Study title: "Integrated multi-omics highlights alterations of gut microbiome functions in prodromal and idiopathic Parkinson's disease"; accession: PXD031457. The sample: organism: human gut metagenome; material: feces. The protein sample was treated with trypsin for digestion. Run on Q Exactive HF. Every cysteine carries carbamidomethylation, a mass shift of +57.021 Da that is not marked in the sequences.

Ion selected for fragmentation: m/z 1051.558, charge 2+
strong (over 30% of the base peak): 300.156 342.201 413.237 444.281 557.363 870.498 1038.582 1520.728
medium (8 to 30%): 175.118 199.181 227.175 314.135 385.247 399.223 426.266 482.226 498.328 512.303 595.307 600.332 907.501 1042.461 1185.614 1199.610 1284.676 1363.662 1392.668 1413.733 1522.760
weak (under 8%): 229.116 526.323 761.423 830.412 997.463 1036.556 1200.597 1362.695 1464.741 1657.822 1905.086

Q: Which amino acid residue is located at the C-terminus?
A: K (lysine).

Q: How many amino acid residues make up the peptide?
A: It has 19 residues.

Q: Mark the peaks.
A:
y4	444.281
y5 +I	557.363
y8 +PTD	870.498
y10 +PA	1038.582
y11 +M[+15.9949]	1185.614
b2 +LL	227.175
b3 +D	342.201
b4 +A	413.237
b5 +I	526.323
y4-H2O	426.266
y12-CH4SO	1284.676
y13-CH4SO	1413.733
a2	199.181
a4	385.247
a5	498.328
internal-LD	229.116
internal-LDA	300.156
internal-PTD	314.135
internal-DAIV	399.223
internal-PAPTD	482.226
internal-PAPTDI	595.307

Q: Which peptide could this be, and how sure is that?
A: LLDAIVEYM[+15.9949]PAPTDIPSIK (confidence 99%)

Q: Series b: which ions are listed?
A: b2, b3, b4 and b5.

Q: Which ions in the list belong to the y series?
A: y4, y5, y8, y10 and y11.